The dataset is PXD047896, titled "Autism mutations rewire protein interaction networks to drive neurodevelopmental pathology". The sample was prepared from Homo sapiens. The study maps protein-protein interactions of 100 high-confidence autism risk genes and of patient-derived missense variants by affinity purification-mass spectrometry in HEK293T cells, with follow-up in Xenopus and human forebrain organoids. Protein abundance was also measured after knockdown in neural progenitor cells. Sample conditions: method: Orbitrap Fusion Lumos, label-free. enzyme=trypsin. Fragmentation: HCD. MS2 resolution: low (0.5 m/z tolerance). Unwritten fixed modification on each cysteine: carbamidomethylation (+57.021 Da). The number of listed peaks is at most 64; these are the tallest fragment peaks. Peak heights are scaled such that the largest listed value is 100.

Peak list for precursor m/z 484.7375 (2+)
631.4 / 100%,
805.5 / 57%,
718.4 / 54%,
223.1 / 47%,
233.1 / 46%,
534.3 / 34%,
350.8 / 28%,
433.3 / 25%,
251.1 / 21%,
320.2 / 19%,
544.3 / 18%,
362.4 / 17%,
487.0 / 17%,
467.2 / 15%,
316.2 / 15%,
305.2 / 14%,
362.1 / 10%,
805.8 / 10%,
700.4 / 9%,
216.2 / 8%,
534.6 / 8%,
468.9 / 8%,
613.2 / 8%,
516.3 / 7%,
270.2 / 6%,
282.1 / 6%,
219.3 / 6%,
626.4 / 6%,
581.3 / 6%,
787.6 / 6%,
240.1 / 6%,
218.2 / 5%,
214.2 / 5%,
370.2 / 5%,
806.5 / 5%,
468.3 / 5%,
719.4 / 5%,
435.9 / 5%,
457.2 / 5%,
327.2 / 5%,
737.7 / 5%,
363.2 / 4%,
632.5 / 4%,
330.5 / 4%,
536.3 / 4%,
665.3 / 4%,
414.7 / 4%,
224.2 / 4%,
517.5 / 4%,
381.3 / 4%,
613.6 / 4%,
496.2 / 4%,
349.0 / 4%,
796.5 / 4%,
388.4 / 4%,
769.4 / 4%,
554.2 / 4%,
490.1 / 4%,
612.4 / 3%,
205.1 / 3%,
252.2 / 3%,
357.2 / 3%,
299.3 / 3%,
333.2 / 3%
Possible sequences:
- YSSPTAGSAK (near certain, 99%)
Modified residues: none
Chemical formula: C41H65N11O16
Precursor error: -0.6 ppm
Bond coverage: 8 of 9
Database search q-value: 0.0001
Source protein: Retinoblastoma-like protein 1 (RBL1, P28749)
Protein's organism: Homo sapiens
Precursor neutral mass: 967.460 Da
Matched peaks: y7 = 631.4, y9 = 805.5, y8 = 718.4, a2 = 223.1, b2-H2O = 233.1, y6 = 534.3, y8-H2O 2+ = 350.8, y5 = 433.3, b2 = 251.1, b3-H2O = 320.2, y4 = 362.4, y7 2+ = 316.2, y3 = 305.2, y8-H2O = 700.4, y6-H2O = 516.3, y2 = 218.2, y8 13C = 719.4, y4 13C = 363.2, y7 13C = 632.5, b5 = 536.3